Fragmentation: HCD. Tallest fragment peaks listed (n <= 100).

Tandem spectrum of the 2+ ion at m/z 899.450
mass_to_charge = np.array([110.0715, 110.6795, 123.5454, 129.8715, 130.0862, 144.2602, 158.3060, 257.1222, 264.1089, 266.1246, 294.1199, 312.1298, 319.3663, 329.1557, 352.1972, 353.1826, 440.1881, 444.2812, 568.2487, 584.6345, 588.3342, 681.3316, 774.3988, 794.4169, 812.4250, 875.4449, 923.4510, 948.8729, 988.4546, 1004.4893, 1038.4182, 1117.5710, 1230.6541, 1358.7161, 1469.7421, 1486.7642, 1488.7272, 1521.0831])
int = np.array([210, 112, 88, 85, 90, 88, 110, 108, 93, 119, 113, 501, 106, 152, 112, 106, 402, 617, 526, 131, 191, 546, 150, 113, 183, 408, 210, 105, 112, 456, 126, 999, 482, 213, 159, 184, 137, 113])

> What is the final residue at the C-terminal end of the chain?
K, that is, lysine.

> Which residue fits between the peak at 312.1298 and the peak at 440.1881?
Gap of 128.0583 observed, consistent with residue mass 128.0586 for glutamine (Q).

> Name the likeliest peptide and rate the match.
SSHQQILETGEGSPSLK
Conf.: confident

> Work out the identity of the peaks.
{"110.0715": "Imm-H", "130.0862": "y1-NH3", "257.1222": "internal QQ", "266.1246": "internal HQ", "294.1199": "b3-H2O", "312.1298": "b3", "440.1881": "b4", "444.2812": "y4", "568.2487": "b5", "588.3342": "y6", "681.3316": "b6", "774.3988": "y8", "794.4169": "b7", "812.4250": "y15++", "875.4449": "y9", "923.4510": "b8", "1004.4893": "y10", "1117.5710": "y11", "1230.6541": "y12", "1358.7161": "y13", "1469.7421": "y14-NH3", "1486.7642": "y14"}

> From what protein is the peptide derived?
Kallistatin (SERPINA4, P29622), residues 34 to 50.

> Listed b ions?
b3, b4, b5, b6, b7 and b8.

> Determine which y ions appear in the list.
y4, y6, y8, y9, y10, y11, y12, y13, y14 and y15.

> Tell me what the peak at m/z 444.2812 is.
For m/z 444.2812, the assignment is y4: the last 4 residues (PSLK), charge 1+.